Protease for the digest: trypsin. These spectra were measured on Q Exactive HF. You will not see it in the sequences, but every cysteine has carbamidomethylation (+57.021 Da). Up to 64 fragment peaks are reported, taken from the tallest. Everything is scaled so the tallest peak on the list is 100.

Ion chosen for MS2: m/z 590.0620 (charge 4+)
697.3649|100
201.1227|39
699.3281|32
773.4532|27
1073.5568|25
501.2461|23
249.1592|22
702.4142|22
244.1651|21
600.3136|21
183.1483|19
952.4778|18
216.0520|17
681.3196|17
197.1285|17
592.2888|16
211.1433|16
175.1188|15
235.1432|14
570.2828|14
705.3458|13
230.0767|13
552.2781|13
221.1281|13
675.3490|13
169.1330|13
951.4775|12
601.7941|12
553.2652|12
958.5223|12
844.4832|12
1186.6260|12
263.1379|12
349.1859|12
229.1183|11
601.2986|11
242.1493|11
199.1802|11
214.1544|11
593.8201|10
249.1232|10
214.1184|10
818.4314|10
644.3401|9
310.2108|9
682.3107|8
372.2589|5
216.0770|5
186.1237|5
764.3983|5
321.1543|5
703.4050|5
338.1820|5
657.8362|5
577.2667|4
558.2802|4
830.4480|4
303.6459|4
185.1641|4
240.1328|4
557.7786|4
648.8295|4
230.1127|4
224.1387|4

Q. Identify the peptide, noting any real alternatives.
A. QIVNDEPLVYLDNAATTQKPK (prob. 0.99)

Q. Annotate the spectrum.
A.
a2	214.15
b2-H2O	224.14
b2	242.15
y2	244.17
internal-PLV	310.21
y3	372.26
b5-H2O	552.28
b5-NH3	553.27
b5	570.28
y11++	593.82
y12++	675.35
b6-H2O	681.32
b6-NH3	682.31
b6	699.33
y6	702.41
y7	773.45
y8	844.48
y9	958.52
y10	1073.56
y11	1186.63

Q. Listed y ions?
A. y2, y3, y6, y7, y8, y9, y10, y11 and y12.